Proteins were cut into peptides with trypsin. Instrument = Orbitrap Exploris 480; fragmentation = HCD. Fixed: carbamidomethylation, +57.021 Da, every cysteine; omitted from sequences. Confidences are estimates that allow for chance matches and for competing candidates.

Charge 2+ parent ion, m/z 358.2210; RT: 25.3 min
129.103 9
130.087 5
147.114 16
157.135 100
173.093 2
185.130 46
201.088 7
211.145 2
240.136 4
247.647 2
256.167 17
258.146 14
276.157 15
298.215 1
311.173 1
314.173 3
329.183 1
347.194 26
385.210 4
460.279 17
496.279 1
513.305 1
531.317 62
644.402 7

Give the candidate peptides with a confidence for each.
ALALAEK
Confidence: very high
Other candidates: none in contention

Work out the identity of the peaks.
y1-H2O: 129.10
y1-NH3: 130.09
y1: 147.11
a2: 157.14
internal AE-CO: 173.09
b2: 185.13
internal AE: 201.09
b3: 256.17
y2-H2O: 258.15
y2: 276.16
internal LAL: 298.22
internal LAE: 314.17
y3-H2O: 329.18
y3: 347.19
internal ALAE: 385.21
y4: 460.28
y5-H2O: 513.31
y5: 531.32
y6: 644.40

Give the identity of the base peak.
m/z 157.135 is a2: the first 2 residues (AL), charge 1+, minus CO.

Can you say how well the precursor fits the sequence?
-0.2 ppm, based on a calculated m/z of 358.2211.

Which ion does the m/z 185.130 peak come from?
m/z 185.130 is due to b2, that is, the first 2 residues (AL), charge 1+.